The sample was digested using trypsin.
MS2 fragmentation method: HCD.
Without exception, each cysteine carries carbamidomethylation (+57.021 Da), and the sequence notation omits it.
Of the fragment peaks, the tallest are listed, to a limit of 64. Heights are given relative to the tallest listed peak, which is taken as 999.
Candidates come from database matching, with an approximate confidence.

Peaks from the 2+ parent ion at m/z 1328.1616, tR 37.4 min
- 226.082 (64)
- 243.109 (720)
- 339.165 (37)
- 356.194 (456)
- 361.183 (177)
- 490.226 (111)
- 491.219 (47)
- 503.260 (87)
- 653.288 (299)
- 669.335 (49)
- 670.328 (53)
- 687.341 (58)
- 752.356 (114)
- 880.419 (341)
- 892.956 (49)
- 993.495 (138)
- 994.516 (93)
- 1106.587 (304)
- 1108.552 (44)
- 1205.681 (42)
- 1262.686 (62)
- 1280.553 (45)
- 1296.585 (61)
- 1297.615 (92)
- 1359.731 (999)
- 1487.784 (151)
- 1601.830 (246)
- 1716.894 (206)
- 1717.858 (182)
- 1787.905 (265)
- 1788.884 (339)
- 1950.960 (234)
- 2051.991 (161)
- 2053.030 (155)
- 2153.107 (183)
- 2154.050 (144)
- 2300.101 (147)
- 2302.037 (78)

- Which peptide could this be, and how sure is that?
  #1 NQIFTTYADNQPGVLIQVYEGER - 99%

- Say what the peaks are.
  226.082	b2-NH3
243.109	b2
339.165	b3-NH3
356.194	b3
361.183	y3
490.226	y4
503.260	b4
653.288	y5
687.341	b6-H2O
752.356	y6
880.419	y7
993.495	y8
1106.587	y9
1262.686	y11
1296.585	b11
1359.731	y12
1487.784	y13
1601.830	y14
1787.905	y16
1950.960	y17
2051.991	y18
2300.101	y20